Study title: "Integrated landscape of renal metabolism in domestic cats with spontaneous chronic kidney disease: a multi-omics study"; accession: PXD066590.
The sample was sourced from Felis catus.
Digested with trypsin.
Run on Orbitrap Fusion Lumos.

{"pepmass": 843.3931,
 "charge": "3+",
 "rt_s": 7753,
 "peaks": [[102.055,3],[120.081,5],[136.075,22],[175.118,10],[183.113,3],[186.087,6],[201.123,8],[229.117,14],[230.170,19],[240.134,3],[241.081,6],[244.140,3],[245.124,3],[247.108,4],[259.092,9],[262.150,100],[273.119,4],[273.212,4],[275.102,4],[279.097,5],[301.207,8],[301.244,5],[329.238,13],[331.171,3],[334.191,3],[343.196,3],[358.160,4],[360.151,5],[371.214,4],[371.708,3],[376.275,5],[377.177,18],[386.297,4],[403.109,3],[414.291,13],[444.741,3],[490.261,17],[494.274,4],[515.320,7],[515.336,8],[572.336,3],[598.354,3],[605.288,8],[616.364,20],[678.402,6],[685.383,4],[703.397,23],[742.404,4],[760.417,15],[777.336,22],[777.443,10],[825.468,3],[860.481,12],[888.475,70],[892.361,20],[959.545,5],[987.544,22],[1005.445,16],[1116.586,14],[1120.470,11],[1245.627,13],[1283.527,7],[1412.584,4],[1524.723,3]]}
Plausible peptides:
- (tmt)-VWTSGQVEEYDLDGDDIN(deam)SR (very strong)
PTMs: a TMT 6/10/11-plex tag on the N-terminus and deamidation on N18 | Elemental formula: C105[13C]4H163N26[15N]O42 | Calculated mass: 2527.1553 Da | Precursor mass error: +0.8 ppm | Protein's organism: Felis catus | Measured neutral mass: 2527.157 Da | Order taken from the database: G14-D15
Marked peaks:
Imm-E	102.055
Imm-Y	136.075
y1	175.118
int. GQ	186.087
int. VE-CO	201.123
int. VE	229.117
whole tag	230.170
int. EE-H2O	241.081
y2-H2O	244.140
y2-NH3	245.124
int. EE	259.092
y2	262.150
int. SGQ	273.119
int. YD	279.097
a1	301.244
b1	329.238
int. VEE	358.160
y3-NH3	360.151
y3	377.177
int. DGDD	403.109
y4	490.261
b2	515.320
b3-H2O	598.354
y5	605.288
b3	616.364
b4-H2O	685.383
b4	703.397
b5-H2O	742.404
b5	760.417
y7	777.336
a6	860.481
b6	888.475
y8	892.361
a7	959.545
b7	987.544
y9	1005.445
b8	1116.586
y10	1120.470
b9	1245.627
y11	1283.527
y12	1412.584